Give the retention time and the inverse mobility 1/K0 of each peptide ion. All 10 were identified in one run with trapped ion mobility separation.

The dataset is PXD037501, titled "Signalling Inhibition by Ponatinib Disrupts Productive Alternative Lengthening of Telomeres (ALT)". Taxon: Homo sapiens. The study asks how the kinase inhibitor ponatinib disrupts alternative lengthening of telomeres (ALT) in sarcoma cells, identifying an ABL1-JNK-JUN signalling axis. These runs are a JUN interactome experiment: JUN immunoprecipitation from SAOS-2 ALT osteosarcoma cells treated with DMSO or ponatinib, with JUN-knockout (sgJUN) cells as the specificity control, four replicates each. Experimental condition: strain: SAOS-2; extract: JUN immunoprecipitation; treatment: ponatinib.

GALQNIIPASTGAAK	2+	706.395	47.2	0.918
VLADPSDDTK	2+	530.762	15.8	0.807
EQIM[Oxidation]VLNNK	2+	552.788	23.5	0.832
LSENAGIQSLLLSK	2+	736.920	65.7	0.931
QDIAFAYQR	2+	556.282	34.0	0.832
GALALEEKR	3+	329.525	14.1	0.675
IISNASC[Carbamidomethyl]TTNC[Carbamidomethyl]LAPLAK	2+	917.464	43.5	1.040
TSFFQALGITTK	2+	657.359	76.3	0.905
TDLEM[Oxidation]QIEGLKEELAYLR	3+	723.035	82.4	0.920
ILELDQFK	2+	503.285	53.9	0.805